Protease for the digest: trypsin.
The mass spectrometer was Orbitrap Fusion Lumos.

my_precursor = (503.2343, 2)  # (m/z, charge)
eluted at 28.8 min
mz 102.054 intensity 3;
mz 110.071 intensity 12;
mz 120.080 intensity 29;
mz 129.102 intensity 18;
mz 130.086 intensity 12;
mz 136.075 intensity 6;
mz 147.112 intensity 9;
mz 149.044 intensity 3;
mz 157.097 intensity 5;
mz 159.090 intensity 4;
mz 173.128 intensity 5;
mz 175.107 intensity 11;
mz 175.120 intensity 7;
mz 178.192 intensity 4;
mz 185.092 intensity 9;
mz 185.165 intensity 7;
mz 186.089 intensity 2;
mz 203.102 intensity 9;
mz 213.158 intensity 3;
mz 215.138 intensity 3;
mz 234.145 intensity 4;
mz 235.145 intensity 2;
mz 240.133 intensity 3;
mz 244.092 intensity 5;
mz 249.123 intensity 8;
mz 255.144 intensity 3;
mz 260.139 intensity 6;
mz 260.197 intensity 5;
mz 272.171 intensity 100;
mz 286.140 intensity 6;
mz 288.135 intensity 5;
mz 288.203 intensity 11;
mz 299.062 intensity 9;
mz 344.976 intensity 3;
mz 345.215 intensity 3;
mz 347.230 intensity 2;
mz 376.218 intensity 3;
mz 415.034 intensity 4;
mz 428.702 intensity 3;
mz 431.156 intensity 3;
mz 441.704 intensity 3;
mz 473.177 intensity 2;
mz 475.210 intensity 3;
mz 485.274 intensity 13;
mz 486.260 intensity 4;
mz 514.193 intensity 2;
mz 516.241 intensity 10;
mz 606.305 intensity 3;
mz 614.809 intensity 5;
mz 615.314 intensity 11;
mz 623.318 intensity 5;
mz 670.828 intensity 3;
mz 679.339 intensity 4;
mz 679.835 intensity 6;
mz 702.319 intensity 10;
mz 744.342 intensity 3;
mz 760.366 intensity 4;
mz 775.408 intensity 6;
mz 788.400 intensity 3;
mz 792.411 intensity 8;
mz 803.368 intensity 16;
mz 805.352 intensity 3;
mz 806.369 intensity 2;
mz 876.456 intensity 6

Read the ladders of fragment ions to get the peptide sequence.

The precursor's neutral mass is 1004.454 Da, given m/z 503.2343 and charge 2+.

y ions: C-terminus first, starting mass water plus a proton (19.018):
y1 175.120: +156.102 = R
y2 272.171: +97.051 = P
y4 516.241: +244.070 = a gap, perhaps D + E, or M(+15.99) + P
y5 702.319: +186.078 = W
y6 803.368: +101.049 = T
Taking the last y ion from MH+ leaves 202.09 = a gap, perhaps A + M, or T + T

Together the steps give <gap 202.09>TW<gap 244.070>PR, with each open stretch written as its mass.

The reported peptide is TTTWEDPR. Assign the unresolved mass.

Gap 202.09 -> TT (202.095)
Gap 244.070 -> ED (244.070)
Total: 1004.456 Da calculated, 1004.454 Da from the precursor.

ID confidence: 0.99
Fragment ions: 175.120 y1 +R, 272.171 y2 +P, 516.241 y4 +ED, 702.319 y5 +W, 803.368 y6 +T, 203.102 b2 +TT, 255.144 y2-17, 185.092 b2-18, 286.140 b3-18, 175.107 a2, 431.156 int(WED), 102.054 E immonium, 159.090 W immonium